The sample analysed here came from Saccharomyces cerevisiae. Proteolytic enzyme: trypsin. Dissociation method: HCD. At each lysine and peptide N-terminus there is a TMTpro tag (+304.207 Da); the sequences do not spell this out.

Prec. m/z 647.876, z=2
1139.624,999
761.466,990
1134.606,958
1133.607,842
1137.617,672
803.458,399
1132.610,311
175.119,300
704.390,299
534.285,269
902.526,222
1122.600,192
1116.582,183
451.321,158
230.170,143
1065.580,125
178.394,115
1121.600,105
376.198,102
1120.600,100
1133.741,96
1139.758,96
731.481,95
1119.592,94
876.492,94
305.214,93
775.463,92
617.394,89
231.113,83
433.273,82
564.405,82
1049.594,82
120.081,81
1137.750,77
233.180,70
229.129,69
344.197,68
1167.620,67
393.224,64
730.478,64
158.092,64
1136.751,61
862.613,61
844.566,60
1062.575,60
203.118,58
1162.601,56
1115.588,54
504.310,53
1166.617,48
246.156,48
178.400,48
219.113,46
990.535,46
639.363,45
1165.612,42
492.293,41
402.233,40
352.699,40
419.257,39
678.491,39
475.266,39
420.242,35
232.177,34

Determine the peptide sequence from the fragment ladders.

Converting the precursor at m/z 647.876 (2+) to neutral mass gives 1293.737 Da.

y ladder, starting at 19.018 for water plus a proton, read from the C-terminus:
y1 175.119: +156.101 = R
y2 246.156: +71.037 = A
y3 393.224: +147.068 = F
y4 492.293: +99.069 = V
y? 761.466: +269.173 = a mass that would fit L/I + R
y? 876.492: +115.026 = D
Remaining mass between the last y ion and MH+: 418.25 = N with the terminal +304.21

Here is the b series, read from the N-terminus and starting from a proton (1.007):
b1 419.257: +418.250 = N with the terminal +304.21
b2 534.285: +115.028 = D
b4 704.390: +170.105 = a mass that would fit A + V, or G + L/I
b5 803.458: +99.068 = V
b6 902.526: +99.068 = V
b7 1049.594: +147.068 = F
Remainder from the last b ion to MH+ minus water: 227.14 = a mass that would fit A + R, or L/I + N, or Q + V

Putting the steps together: ND<170.105>VVFAR. This is not a full sequence.

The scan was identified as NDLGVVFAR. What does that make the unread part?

Gap 170.105 -> LG (170.106)
Whole peptide: calculated 1293.737 Da, measured 1293.737.

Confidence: very high, 99%
What each peak is: F immonium = 120.081; y1-17 = 158.092; y1 = 175.119; y2-17 = 229.129; y2 = 246.156; whole tag = 305.214; y3-17 = 376.198; y3 = 393.224; b1 = 419.257; y4-17 = 475.266; y4 = 492.293; b2 = 534.285; prec-17(2+) = 639.363; b4 = 704.390; y7 = 761.466; a5 = 775.463; b5 = 803.458; y8 = 876.492; b6 = 902.526; b7 = 1049.594